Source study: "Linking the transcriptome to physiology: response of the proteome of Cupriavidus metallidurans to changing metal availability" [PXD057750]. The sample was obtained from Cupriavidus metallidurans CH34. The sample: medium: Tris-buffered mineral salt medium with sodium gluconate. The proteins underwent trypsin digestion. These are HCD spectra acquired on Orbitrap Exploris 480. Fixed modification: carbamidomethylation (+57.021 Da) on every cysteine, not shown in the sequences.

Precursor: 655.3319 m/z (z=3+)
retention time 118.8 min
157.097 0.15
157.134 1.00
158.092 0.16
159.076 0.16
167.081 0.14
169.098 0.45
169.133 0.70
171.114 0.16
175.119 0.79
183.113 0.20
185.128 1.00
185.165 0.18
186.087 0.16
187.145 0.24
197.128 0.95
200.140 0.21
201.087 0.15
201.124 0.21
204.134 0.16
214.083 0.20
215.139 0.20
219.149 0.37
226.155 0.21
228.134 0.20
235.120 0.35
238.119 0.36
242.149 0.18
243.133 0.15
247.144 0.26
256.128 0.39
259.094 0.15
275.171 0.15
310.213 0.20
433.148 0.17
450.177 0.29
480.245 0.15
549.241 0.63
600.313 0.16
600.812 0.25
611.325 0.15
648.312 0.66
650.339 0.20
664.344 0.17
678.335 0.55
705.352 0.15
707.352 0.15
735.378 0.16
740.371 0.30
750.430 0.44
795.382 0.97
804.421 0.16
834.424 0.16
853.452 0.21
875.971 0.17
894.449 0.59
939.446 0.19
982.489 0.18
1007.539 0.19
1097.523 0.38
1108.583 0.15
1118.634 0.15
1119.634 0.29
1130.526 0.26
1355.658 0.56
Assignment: IAEEVENATIVFVVCDR [99%]
Modified residues: only the fixed ones | Formula: C85H138N22O29S | Calculated monoisotopic mass: 1962.9721 Da | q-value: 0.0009 | Organism: Cupriavidus metallidurans | Observed mass: 1962.974 Da | Order not fixed by the main ion series: I1-A2, E3-A8, C15-D16
Assignments:
157.097 0.15 n/a
157.134 1.00 a2
158.092 0.16 y1-NH3
159.076 0.16 n/a
167.081 0.14 n/a
169.098 0.45 n/a
169.133 0.70 n/a
171.114 0.16 n/a
175.119 0.79 y1
183.113 0.20 n/a
185.128 1.00 b2
185.165 0.18 n/a
186.087 0.16 n/a
187.145 0.24 n/a
197.128 0.95 n/a
200.140 0.21 n/a
201.087 0.15 n/a
201.124 0.21 n/a
204.134 0.16 n/a
214.083 0.20 n/a
215.139 0.20 n/a
219.149 0.37 n/a
226.155 0.21 n/a
228.134 0.20 n/a
235.120 0.35 n/a
238.119 0.36 n/a
242.149 0.18 n/a
243.133 0.15 n/a
247.144 0.26 n/a
256.128 0.39 n/a
259.094 0.15 n/a
275.171 0.15 n/a
310.213 0.20 n/a
433.148 0.17 y3-NH3
450.177 0.29 y3
480.245 0.15 n/a
549.241 0.63 y4
600.313 0.16 n/a
600.812 0.25 n/a
611.325 0.15 n/a
648.312 0.66 y5
650.339 0.20 n/a
664.344 0.17 n/a
678.335 0.55 n/a
705.352 0.15 n/a
707.352 0.15 n/a
735.378 0.16 n/a
740.371 0.30 n/a
750.430 0.44 n/a
795.382 0.97 y6
804.421 0.16 n/a
834.424 0.16 n/a
853.452 0.21 n/a
875.971 0.17 n/a
894.449 0.59 y7
939.446 0.19 b9-H2O
982.489 0.18 prec²⁺
1007.539 0.19 y8
1097.523 0.38 n/a
1108.583 0.15 y9
1118.634 0.15 n/a
1119.634 0.29 n/a
1130.526 0.26 n/a
1355.658 0.56 n/a